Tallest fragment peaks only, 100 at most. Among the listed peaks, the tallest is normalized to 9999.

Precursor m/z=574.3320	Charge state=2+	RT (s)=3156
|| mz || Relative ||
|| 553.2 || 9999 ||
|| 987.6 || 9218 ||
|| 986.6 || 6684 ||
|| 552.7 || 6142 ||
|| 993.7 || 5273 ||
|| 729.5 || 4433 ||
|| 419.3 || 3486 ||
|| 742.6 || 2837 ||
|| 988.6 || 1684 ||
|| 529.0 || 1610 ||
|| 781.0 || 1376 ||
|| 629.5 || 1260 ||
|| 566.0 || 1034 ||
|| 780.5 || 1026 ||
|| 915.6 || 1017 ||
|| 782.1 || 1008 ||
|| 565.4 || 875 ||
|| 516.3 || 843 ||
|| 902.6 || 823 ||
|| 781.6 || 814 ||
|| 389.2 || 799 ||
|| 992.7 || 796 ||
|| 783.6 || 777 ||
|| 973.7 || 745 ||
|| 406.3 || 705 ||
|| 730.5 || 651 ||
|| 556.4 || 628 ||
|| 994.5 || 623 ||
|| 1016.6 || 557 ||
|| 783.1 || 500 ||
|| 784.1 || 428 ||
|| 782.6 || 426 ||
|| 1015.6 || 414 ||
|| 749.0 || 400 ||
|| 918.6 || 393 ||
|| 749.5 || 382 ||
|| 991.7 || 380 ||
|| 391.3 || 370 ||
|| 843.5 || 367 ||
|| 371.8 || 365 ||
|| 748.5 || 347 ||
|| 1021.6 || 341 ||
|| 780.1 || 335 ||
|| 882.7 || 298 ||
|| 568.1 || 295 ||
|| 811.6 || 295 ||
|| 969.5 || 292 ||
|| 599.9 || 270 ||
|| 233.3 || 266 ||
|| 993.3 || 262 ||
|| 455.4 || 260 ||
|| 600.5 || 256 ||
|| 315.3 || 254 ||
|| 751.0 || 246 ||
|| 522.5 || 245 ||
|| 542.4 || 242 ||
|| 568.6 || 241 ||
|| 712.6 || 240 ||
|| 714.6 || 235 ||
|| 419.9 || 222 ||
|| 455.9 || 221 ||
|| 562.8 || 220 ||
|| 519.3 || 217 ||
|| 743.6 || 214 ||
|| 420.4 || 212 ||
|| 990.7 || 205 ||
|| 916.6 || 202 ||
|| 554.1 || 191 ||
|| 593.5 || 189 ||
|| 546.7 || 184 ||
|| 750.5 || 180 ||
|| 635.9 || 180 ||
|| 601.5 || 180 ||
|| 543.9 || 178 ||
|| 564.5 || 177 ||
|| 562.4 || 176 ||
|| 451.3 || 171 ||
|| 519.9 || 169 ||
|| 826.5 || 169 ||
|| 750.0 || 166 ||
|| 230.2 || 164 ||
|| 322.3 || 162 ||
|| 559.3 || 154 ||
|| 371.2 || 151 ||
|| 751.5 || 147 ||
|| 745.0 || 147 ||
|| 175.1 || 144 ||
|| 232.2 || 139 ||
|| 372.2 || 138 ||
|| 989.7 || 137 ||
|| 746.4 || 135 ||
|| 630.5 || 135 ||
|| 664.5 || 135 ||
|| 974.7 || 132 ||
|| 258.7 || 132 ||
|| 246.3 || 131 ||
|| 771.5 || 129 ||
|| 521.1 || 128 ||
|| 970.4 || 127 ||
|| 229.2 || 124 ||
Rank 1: (tmtpro)-NPLIC(cam)AR [very strong, 99%]
Mods: a TMTpro tag on the N-terminus and carbamidomethylation on C5
Formula: C43[13C]7H87N13[15N]2O13S
Monoisotopic mass: 1146.6504 Da
Precursor mass error: -0.8 ppm
Share of listed intensity explained: 22%
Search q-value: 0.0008
Source protein: Fibulin-2 (FBLN2, P98095)
Residues: 839-845
Precursor neutral mass: 1146.649 Da
Order not shown by the fragments: none
Explained peaks:
ion	m/z
y6	729.5
b1	419.3
b4	742.6
b3	629.5
p-H2O²⁺	565.4
b2	516.3
b5	902.6
y3-NH3	389.2
b6	973.7
y3	406.3
y6 M+1	730.5
a1	391.3
a4	714.6
y4	519.3
b4 M+1	743.6
b3 M+1	630.5
b6 M+1	974.7

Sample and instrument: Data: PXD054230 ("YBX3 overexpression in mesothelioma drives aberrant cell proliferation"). Sample from Homo sapiens. Sample details: material: cultured cells; extract: OOPS interface (RNA-bound proteins); mixed conditions: mesothelioma patient-derived cell lines 7T, 8T, 13T and healthy primary control cells. The proteins had been digested by trypsin. The measurements used Orbitrap Fusion Lumos as the mass spectrometer and CID for fragmentation. Expect fragment mass errors of up to 0.5 m/z.